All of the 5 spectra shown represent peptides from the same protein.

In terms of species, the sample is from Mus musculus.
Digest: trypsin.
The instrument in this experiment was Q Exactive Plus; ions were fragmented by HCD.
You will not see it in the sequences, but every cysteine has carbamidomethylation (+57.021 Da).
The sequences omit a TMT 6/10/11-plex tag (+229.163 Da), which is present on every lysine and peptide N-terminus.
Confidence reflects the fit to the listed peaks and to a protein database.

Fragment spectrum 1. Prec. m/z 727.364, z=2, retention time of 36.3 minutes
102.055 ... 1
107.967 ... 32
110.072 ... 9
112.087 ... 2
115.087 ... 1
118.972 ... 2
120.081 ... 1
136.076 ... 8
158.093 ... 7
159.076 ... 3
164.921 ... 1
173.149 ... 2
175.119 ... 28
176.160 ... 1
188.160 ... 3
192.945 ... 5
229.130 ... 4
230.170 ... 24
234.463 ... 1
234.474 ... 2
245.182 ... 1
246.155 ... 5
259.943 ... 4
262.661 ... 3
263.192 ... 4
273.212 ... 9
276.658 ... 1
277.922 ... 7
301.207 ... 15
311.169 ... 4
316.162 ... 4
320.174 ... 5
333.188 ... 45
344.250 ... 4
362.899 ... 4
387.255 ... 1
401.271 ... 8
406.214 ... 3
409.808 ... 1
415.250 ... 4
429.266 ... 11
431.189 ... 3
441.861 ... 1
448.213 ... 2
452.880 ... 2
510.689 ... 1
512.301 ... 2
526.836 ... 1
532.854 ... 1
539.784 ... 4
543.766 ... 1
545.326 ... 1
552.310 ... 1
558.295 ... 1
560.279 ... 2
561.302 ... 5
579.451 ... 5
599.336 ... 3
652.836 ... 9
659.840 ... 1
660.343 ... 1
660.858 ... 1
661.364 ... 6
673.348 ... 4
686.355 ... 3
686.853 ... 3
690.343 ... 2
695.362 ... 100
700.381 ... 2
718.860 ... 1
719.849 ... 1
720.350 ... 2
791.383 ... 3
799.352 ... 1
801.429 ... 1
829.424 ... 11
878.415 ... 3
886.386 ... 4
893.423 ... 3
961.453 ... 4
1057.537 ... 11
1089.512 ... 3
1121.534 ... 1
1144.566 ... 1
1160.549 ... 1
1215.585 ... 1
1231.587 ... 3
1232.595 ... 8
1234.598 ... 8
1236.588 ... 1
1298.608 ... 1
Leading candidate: AQM[Oxidation]STEIDSAR - good, 90%
Ions assigned: {"102.055": "immonium E", "112.087": "immonium R-17", "158.093": "y1-17", "175.119": "y1", "229.130": "y2-17", "230.170": "cleaved tag", "246.155": "y2", "273.212": "a1", "301.207": "b1", "316.162": "y3-17", "333.188": "y3", "401.271": "a2", "429.266": "b2", "431.189": "y4-17", "448.213": "y4", "512.301": "b3-64", "558.295": "b3-18", "561.302": "y5", "599.336": "b4-64", "690.343": "y6", "695.362": "prec-64^2", "700.381": "b5-64", "791.383": "y7", "829.424": "b6-64", "878.415": "y8", "893.423": "b6", "961.453": "y9-64", "1057.537": "b8-64", "1089.512": "y10-64", "1121.534": "b8", "1144.566": "b9-64"}

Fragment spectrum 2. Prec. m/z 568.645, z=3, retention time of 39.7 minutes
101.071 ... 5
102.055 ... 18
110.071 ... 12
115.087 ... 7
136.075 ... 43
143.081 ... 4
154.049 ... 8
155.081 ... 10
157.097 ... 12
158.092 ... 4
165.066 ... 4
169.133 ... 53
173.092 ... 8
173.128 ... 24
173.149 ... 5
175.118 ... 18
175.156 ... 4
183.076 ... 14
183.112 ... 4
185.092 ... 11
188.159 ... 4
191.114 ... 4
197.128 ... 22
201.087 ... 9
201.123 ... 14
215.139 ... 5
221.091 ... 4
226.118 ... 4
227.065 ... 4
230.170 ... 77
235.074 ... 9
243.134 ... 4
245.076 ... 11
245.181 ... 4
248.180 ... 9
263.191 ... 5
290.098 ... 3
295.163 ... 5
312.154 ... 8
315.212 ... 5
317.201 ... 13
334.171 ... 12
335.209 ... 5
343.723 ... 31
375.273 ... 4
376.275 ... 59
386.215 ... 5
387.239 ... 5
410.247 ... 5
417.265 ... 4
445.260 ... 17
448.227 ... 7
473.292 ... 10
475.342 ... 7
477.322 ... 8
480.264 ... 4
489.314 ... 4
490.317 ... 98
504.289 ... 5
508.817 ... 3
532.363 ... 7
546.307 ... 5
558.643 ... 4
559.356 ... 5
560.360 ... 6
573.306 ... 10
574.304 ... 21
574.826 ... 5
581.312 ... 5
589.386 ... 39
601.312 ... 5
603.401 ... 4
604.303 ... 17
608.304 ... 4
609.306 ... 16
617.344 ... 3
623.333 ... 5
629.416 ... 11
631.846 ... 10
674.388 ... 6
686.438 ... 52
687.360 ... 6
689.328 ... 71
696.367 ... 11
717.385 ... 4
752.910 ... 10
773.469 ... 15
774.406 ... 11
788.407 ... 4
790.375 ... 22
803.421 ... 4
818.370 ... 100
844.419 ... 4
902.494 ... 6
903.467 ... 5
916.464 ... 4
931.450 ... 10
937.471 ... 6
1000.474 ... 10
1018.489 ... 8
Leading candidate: SQEDEISPVNK - firm, 99%
Ions assigned: {"101.071": "immonium Q", "102.055": "immonium E", "157.097": "SP-28 internal", "169.133": "PV-28 internal", "173.128": "IS-28 internal", "183.112": "IS-18 internal", "185.092": "SP internal", "197.128": "PV internal", "201.123": "IS internal", "215.139": "EI-28 internal", "227.065": "ED-18 internal", "230.170": "cleaved tag", "243.134": "EI internal", "245.076": "ED internal", "317.201": "b1", "335.209": "y4-17^2", "343.723": "y4^2", "376.275": "y1", "387.239": "y5^2", "417.265": "a2", "445.260": "b2", "473.292": "y2-17", "490.317": "y2", "546.307": "a3", "574.304": "b3", "589.386": "y3", "686.438": "y4", "689.328": "b4", "773.469": "y5", "790.375": "a5", "818.370": "b5", "931.450": "b6", "1000.474": "b7-18", "1018.489": "b7"}

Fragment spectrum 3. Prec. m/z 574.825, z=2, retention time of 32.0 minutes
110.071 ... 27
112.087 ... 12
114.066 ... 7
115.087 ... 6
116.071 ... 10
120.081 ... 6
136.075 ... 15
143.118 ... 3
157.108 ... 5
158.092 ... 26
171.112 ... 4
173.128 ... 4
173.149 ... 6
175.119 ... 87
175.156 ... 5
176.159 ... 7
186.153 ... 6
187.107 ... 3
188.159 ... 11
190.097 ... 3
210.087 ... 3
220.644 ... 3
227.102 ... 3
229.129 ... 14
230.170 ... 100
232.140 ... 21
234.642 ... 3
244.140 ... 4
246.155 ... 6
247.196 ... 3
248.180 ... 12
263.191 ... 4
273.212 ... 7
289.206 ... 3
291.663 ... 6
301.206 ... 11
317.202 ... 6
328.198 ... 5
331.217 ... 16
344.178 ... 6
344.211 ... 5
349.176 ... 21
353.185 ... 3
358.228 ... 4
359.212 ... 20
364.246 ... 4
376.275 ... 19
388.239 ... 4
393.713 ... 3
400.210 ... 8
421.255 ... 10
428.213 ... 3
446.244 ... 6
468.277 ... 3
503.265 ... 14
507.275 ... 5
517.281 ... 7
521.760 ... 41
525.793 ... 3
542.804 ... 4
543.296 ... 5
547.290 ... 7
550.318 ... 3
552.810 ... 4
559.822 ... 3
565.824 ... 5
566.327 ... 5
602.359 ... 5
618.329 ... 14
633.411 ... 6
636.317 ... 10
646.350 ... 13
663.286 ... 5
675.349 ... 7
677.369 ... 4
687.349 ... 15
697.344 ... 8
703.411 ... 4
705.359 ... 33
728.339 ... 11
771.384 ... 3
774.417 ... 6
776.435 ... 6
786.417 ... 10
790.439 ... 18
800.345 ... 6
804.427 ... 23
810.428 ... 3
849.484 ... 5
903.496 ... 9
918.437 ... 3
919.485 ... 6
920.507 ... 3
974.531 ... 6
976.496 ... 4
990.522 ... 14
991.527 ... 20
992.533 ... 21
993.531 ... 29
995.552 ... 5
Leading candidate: ESTASVVAR - firm, 99%
Ions assigned: {"112.087": "immonium R-17", "157.108": "y1-18", "158.092": "y1-17", "175.119": "y1", "229.129": "y2-17", "230.170": "cleaved tag", "246.155": "y2", "328.198": "y3-17", "331.217": "a1", "359.212": "b1", "446.244": "b2", "547.290": "b3", "565.824": "prec-18^2", "566.327": "prec-18^2 13C", "602.359": "y6", "618.329": "b4", "677.369": "a5", "687.349": "b5-18", "703.411": "y7", "705.359": "b5", "776.435": "a6", "786.417": "b6-18", "790.439": "y8", "804.427": "b6", "903.496": "b7", "974.531": "b8"}

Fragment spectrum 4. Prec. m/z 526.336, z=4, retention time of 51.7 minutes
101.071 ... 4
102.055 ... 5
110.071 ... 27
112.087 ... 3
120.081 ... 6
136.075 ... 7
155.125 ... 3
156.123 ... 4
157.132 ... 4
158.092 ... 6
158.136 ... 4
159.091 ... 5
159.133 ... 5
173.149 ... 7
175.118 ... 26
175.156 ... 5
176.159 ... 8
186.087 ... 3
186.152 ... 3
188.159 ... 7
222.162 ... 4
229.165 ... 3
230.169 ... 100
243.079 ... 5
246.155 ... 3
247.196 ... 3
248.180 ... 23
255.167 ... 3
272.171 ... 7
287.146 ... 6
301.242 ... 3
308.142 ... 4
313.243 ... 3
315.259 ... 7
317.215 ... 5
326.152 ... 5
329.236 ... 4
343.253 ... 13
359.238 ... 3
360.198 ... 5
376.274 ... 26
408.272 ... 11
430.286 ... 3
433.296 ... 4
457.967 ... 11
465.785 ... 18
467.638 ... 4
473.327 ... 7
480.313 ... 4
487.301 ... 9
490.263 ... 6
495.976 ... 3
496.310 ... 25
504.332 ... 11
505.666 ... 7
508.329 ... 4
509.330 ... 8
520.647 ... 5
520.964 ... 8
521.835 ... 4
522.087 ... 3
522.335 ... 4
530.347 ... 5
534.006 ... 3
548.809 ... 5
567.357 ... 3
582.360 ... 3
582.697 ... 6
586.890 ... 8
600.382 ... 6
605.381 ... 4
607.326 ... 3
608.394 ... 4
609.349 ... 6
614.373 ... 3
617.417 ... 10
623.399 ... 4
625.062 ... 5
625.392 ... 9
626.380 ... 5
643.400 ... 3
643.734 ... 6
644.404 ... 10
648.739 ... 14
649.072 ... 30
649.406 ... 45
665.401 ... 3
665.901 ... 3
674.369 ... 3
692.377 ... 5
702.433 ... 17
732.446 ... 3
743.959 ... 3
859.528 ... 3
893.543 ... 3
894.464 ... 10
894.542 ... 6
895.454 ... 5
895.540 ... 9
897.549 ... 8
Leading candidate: IKDDKLPTQK - firm, 99%
Ions assigned: {"101.071": "immonium Q", "230.169": "cleaved tag", "315.259": "a1", "343.253": "b1", "376.274": "y1", "408.272": "b3^2", "465.785": "b4^2", "467.638": "b6^3", "487.301": "y2-17", "504.332": "y2", "521.835": "prec-18^4", "522.087": "prec-18^4 13C", "522.335": "prec-18^4 13C2", "586.890": "y6^2", "605.381": "y3", "702.433": "y4"}

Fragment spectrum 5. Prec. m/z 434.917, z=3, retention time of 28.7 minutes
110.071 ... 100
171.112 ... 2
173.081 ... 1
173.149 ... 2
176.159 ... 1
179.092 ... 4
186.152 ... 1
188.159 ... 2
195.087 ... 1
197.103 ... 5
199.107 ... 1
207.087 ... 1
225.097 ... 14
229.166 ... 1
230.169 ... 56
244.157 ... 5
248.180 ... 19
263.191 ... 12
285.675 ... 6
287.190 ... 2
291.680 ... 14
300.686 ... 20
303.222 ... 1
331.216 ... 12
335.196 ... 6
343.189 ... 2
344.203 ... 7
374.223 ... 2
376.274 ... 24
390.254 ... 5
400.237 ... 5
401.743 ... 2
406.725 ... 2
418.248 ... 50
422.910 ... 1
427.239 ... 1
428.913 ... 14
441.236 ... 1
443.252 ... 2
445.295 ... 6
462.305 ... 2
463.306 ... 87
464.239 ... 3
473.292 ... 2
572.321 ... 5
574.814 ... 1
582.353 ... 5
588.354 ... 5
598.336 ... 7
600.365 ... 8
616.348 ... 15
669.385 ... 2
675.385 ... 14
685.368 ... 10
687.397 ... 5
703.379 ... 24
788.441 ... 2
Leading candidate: TSPTSHSK - firm, 99%
Ions assigned: {"110.071": "immonium H", "171.112": "PT-28 internal", "197.103": "SH-28 internal", "199.107": "PT internal", "207.087": "SH-18 internal", "225.097": "SH internal", "230.169": "cleaved tag", "291.680": "y3-18^2", "300.686": "y3^2", "303.222": "a1", "331.216": "b1", "335.196": "y4-18^2", "344.203": "y4^2", "376.274": "y1", "390.254": "a2", "400.237": "b2-18", "418.248": "b2", "428.913": "prec-18^3", "443.252": "y6^2", "445.295": "y2-18", "463.306": "y2", "464.239": "b7^2", "582.353": "y3-18", "588.354": "a4", "598.336": "b4-18", "600.365": "y3", "616.348": "b4", "669.385": "y4-18", "675.385": "a5", "685.368": "b5-18", "687.397": "y4", "703.379": "b5", "788.441": "y5"}

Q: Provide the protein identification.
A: Telomere-associated protein RIF1 (Rif1, Q6PR54).